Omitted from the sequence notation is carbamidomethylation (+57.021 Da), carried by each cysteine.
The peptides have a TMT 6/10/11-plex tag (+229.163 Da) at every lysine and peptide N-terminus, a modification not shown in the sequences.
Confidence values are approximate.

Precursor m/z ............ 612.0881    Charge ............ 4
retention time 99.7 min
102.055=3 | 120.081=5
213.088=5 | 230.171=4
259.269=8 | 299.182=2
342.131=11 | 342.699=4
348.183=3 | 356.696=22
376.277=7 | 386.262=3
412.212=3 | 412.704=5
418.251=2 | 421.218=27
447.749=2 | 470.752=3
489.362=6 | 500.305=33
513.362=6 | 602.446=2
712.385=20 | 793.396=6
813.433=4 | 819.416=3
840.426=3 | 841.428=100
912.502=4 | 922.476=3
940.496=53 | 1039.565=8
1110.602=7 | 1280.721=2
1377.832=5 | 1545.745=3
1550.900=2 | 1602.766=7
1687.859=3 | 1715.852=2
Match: TSPYDFQGLGVEGLQILK and a sodium ion in place of a proton (+21.982 Da), position not fixed by the fragments
Posterior probability: 40%
Alternatives: other, 60%
Precursor neutral mass: 2444.323 Da
Peak identities:
- immonium F, 120.081
- cleaved tag, 230.171
- y1+, 376.277
- b2+, 418.251
- y2+, 489.362
- y3+, 602.446
- b5+, 793.396
- y11+, 1377.832
- b12+, 1545.745
- b13+, 1602.766
- a14+, 1687.859
- b14+, 1715.852

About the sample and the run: Taxon: Bacillus subtilis PY79. The sample: strain: PY79; material: mature spores; extract: high pH reversed-phase peptide fraction; fraction: 5. The digesting enzyme was trypsin. Spectra from Orbitrap Fusion.